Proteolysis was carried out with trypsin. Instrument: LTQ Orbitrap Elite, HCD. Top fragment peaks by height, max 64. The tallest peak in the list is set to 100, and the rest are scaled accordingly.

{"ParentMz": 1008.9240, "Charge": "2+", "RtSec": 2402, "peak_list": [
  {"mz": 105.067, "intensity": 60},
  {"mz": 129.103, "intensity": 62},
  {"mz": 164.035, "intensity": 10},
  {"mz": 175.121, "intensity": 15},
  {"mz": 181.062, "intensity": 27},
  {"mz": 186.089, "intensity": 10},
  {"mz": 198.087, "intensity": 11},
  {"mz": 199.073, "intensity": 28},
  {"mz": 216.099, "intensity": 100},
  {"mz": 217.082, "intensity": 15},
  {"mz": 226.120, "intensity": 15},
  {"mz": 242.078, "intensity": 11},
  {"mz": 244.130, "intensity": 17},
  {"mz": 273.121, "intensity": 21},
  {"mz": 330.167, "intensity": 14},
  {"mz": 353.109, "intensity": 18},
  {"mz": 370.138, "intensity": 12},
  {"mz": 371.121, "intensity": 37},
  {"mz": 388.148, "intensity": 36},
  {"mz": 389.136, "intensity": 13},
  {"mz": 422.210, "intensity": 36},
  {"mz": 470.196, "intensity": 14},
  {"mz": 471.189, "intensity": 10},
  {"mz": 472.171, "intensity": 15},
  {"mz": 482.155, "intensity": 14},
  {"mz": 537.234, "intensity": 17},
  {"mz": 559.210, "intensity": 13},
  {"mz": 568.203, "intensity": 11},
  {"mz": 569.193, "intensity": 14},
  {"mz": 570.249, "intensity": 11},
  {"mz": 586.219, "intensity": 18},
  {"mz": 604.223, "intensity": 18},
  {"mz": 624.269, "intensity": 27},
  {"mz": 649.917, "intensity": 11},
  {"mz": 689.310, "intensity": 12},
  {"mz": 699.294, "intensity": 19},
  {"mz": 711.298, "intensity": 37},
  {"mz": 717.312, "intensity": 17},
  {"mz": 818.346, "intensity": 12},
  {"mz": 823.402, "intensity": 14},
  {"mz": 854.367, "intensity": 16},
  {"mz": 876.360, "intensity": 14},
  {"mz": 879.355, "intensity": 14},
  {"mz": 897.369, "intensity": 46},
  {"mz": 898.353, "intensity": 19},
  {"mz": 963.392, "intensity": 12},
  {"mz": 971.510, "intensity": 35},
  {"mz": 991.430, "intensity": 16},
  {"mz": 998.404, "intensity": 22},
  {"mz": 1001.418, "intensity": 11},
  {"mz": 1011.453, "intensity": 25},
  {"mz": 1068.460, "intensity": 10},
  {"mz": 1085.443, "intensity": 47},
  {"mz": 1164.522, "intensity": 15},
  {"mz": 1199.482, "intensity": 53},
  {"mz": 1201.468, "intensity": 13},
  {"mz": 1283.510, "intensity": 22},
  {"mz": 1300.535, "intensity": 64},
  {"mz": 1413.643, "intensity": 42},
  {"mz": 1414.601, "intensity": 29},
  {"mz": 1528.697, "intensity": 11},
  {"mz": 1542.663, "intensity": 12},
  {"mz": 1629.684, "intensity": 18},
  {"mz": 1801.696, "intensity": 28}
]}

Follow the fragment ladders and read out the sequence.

Precursor m/z 1008.9240, charge 2+, neutral mass 2015.833 Da.

From the C-terminus, the y series, with water plus one proton (19.018) as its origin:
y ion 422.210: +403.192 = an unread stretch
y ion 537.234: +115.024 = D
y ion 624.269: +87.035 = S
y ion 711.298: +87.029 = S
y ion 897.369: +186.071 = a gap consistent with W, or A + D, or E + G
y ion 998.404: +101.035 = T
y ion 1085.443: +87.039 = S
y ion 1199.482: +114.039 = N
y ion 1300.535: +101.053 = T
y ion 1542.663: +242.128 = a gap consistent with E + L/I, or K + N
y ion 1629.684: +87.021 = S
Gap from the last y ion to MH+: 387.16 = an unread stretch

Reading the b ions from the N-terminus, with a proton (1.007) as the start:
b2 216.099: +215.092 = a gap consistent with N + T, or Q + S
b3 273.121: +57.022 = G
b4 388.148: +115.027 = D
b6 604.223: +216.075 = a gap consistent with D + T, or E + S
b7 717.312: +113.089 = L/I
b8 818.346: +101.034 = T

From b 604.223, y 1542.663 and the neutral mass: 129.04 = E

Reading, N- to C-terminus: [215.092]GDSELTNST[186.071]SSD[403.192] (unresolved stretches are given as masses). Read L as L or I.

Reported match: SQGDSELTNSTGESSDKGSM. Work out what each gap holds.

SQ accounts for the 215.092 gap (calc. 215.091).
GE accounts for the 186.071 gap (calc. 186.064).
KGSM accounts for the 403.192 gap (calc. 403.189).
Calculated mass 2015.823 Da; observed 2015.833 Da.

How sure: 0.99
Annotation:
- 186.089: QG internal
- 198.087: b2-H2O
- 199.073: b2-NH3
- 216.099: b2
- 217.082: SE internal
- 244.130: DK internal
- 273.121: b3
- 330.167: SEL internal
- 370.138: b4-H2O
- 371.121: b4-NH3
- 388.148: b4
- 422.210: y4
- 537.234: y5
- 586.219: b6-H2O
- 604.223: b6
- 624.269: y6
- 689.310: a7
- 699.294: b7-H2O
- 711.298: y7
- 717.312: b7
- 818.346: b8
- 879.355: y9-H2O
- 897.369: y9
- 998.404: y10
- 1001.418: b10-H2O
- 1085.443: y11
- 1199.482: y12
- 1283.510: y13-NH3
- 1300.535: y13
- 1413.643: y14
- 1542.663: y15
- 1629.684: y16